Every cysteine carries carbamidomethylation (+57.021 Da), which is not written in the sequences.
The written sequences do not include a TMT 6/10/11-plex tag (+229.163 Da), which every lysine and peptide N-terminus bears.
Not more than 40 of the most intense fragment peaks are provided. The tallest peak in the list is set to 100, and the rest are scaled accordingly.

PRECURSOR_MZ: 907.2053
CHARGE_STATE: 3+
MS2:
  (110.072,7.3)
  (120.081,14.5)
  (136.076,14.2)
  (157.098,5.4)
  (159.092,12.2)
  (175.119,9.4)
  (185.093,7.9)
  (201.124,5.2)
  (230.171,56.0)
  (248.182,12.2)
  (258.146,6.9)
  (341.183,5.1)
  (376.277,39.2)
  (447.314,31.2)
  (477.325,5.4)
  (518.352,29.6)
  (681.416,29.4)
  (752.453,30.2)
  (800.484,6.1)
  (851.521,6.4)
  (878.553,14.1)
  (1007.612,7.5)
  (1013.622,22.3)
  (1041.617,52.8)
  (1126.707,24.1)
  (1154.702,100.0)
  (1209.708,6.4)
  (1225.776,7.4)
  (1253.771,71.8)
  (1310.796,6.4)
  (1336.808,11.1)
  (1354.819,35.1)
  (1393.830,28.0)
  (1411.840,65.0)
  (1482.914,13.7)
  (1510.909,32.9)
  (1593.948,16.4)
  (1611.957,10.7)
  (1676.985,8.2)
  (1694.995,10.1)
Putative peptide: KGFSYLVTGVTTVGVAYAAK [0.99]
Theoretical neutral mass: 2718.5929 Da
Matched intensity: 91%
Backbone bonds with an ion: 15 of 19
Measured neutral mass: 2718.594 Da
Order not fixed by the main ion series: K1-S4, V13-G14
Fragment ions:
120.081 F immonium
136.076 Y immonium
157.098 internal-GV
201.124 internal-VT
230.171 cleaved tag
258.146 internal-VTG
376.277 y1
447.314 y2
518.352 y3
681.416 y4
752.453 y5
851.521 y6
878.553 b4
1007.612 y8
1013.622 a5
1041.617 b5
1126.707 a6
1154.702 b6
1209.708 y10
1225.776 a7
1253.771 b7
1336.808 b8-H2O
1354.819 b8
1393.830 b9-H2O
1411.840 b9
1482.914 a10
1510.909 b10
1593.948 b11-H2O
1611.957 b11
1694.995 b12-H2O

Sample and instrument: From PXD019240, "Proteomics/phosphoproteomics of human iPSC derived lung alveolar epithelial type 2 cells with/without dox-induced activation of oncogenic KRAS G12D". The sample is from Homo sapiens. Conditions of this sample: strain: iPSC line with NKX2-1 GFP and SFTPC tdTomato reporters; material: iPSC-derived alveolar epithelial type 2 cells; genotype: doxycycline-inducible KRAS G12D in AAVS1; extract: whole proteome; tmt mix: doxycycline vs vehicle. Digestion protease: trypsin. Instrument: Q Exactive HF-X. Note that fragments of known charge are reported as if singly charged.